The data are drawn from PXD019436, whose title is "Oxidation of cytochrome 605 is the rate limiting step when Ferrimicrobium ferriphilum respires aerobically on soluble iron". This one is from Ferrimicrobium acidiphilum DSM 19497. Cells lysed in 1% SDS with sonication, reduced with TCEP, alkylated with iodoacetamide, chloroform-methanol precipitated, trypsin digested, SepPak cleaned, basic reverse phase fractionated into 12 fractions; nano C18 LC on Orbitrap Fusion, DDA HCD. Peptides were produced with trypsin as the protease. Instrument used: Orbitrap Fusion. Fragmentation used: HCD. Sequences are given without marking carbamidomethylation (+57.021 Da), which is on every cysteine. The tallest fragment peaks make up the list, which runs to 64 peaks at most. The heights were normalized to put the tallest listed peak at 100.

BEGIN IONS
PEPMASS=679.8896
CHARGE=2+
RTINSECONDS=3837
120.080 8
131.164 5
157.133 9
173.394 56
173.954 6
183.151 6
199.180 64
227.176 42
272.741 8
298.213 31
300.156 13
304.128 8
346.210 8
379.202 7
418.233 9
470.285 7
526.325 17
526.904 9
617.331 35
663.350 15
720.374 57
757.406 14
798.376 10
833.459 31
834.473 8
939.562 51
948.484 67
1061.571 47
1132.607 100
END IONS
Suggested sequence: LIALDLGSMVAGAK
Confidence: 0.99
Molecular formula: C60H107N15O18S
Calculated monoisotopic mass: 1357.7639 Da
Precursor error: +0.5 ppm
Intensity explained: 66%
Cleavages seen: 7 of 13
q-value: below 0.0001
Observed mass: 1357.765 Da
Order not fixed by the main ion series: S8-V10, A11-K14
Identified fragments: {"199.180": "a2", "227.176": "b2", "298.213": "b3", "300.156": "int(ALD)", "346.210": "y4", "526.325": "b5", "663.350": "y7", "720.374": "y8", "833.459": "y9", "948.484": "y10", "1061.571": "y11", "1132.607": "y12"}